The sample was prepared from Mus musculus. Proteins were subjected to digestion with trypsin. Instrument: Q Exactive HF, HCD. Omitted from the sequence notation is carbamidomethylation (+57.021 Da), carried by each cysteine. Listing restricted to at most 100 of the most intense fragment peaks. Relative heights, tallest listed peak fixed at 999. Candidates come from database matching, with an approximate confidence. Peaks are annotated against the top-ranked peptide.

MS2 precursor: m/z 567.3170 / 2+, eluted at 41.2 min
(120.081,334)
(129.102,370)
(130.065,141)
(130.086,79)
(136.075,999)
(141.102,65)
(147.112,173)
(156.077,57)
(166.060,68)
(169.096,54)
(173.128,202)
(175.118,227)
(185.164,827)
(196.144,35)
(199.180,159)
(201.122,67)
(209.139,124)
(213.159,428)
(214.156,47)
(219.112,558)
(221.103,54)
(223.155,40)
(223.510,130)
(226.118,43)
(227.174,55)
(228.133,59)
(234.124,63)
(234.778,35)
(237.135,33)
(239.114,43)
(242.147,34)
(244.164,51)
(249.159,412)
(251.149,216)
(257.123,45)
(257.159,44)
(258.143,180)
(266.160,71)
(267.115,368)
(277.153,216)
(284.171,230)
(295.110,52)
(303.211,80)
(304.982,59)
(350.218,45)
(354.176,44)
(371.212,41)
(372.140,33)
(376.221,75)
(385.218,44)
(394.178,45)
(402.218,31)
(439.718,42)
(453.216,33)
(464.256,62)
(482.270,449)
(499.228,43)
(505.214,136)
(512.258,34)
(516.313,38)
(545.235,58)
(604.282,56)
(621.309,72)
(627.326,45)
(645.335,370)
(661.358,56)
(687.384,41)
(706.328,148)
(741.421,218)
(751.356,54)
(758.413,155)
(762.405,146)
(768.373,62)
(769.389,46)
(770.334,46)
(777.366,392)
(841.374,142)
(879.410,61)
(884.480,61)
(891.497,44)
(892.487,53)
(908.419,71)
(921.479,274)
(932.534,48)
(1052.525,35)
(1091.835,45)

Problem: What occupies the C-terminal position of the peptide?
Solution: The residue is lysine (K).

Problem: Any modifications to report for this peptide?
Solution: No reportable modification.

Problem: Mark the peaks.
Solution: y1 (147.112); y2 (284.171); y3 (385.218); y4 (482.270); y5 (645.335); y6 (758.413); y7 (921.479); b2 (213.159); b3 (376.221); y1-H2O (129.102); y1-NH3 (130.086); y2-H2O (266.160); y4-H2O (464.256); y5-H2O (627.326); a2 (185.164); int YPTH (499.228); Y immonium (136.075)

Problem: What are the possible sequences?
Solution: {"VLYLYPTHK": "99%"}

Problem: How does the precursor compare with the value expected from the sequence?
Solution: The calculated m/z is 567.3213, so the error is -7.6 ppm.

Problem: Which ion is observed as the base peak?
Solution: Ion Y immonium is the peak at m/z 136.075: the immonium ion of tyrosine.

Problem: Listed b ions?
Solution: b2 and b3.